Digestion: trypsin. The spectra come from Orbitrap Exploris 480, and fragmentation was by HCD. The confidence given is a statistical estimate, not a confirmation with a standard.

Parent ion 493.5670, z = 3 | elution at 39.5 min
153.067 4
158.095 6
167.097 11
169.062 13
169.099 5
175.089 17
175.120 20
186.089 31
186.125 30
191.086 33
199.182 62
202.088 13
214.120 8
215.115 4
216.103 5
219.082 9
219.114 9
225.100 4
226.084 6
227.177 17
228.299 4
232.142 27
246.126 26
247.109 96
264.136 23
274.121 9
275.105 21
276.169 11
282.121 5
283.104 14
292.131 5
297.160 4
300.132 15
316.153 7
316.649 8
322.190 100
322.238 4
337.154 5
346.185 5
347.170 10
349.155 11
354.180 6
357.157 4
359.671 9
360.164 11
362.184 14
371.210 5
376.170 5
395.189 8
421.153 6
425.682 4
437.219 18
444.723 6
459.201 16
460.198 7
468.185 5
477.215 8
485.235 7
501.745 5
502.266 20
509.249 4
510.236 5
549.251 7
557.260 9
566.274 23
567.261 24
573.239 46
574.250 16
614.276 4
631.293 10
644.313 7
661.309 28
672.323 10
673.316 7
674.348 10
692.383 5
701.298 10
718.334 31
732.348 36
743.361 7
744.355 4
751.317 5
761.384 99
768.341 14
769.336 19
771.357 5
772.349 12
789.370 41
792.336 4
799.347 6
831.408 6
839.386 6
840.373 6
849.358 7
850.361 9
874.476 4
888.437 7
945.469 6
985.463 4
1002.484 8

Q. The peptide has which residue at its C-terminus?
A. R (arginine).

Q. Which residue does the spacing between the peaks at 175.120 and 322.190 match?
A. Gap 147.070: phenylalanine (F), residue mass 147.068.

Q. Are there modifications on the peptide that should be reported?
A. Yes: carbamidomethylation on H9.

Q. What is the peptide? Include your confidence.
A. QYGQNVASH(cam)DFR
Est. probability: 0.90
Other candidates: nothing close

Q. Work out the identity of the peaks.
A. 158.095 is y1-NH3; 175.120 is y1; 219.114 is y3(2+); 264.136 is a2; 274.121 is b2-H2O; 275.105 is b2-NH3; 292.131 is b2; 300.132 is internal GQN; 316.153 is y4(2+); 322.190 is y2; 349.155 is b3; 359.671 is y5(2+); 395.189 is y6(2+); 437.219 is y3; 444.723 is y7(2+); 459.201 is b4-H2O; 468.185 is internal ASH(cam)D; 477.215 is b4; 501.745 is y8(2+); 557.260 is y9-NH3(2+); 573.239 is b5-H2O; 614.276 is y4-NH3; 631.293 is y4; 672.323 is b6-H2O; 701.298 is y5-NH3; 718.334 is y5; 743.361 is b7-H2O; 771.357 is y6-H2O; 772.349 is y6-NH3; 789.370 is y6; 888.437 is y7; 985.463 is y8-NH3; 1002.484 is y8

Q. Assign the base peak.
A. mz=322.190; ion=y2; description=the last 2 residues (FR), charge 1+